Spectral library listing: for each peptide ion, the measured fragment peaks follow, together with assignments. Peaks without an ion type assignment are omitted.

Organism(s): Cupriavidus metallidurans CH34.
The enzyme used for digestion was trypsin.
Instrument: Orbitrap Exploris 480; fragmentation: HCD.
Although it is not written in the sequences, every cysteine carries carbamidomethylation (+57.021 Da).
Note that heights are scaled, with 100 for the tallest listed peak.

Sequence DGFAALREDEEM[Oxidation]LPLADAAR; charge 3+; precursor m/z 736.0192
1380.565 10 <b(12)>,
1233.531 13 <b(11)>,
1104.494 10 <b(10)>,
975.449 8 <b(9)>,
826.476 11 <y(8)>,
713.393 100 <y(7)>,
616.343 11 <y(6)>,
503.255 15 <y(5)>,
432.220 9 <y(4)>,
357.201 12 <y(7)^2>,
320.123 11 <b(3)>,
317.193 21 <y(3)>,
292.128 5 <a(3)>,
277.084 5 <internal-EM[Oxidation]>,
211.145 6 <internal-LP>,
187.072 5 <internal-AD>,
183.150 10 <internal-LP-CO>,
175.119 15 <y(1)>
Posterior probability: 99%

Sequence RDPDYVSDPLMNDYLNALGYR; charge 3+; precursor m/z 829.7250
1329.627 27 <y(11)>,
1198.573 46 <y(10)>,
1158.549 34 <b(10)>,
1130.553 23 <a(10)>,
1099.521 9 <y(19)-H2O^2>,
1084.545 19 <y(9)>,
969.517 36 <y(8)>,
948.406 100 <b(8)>,
930.396 9 <b(8)-H2O>,
806.449 35 <y(7)>,
746.355 20 <b(6)>,
693.369 53 <y(6)>,
647.283 37 <b(5)>,
579.334 13 <y(5)>,
571.251 13 <b(10)-NH3^2>,
523.231 10 <b(9)^2>,
508.285 15 <y(4)>,
484.215 38 <b(4)>,
395.202 24 <y(3)>,
272.136 16 <b(2)>
Posterior probability: 99%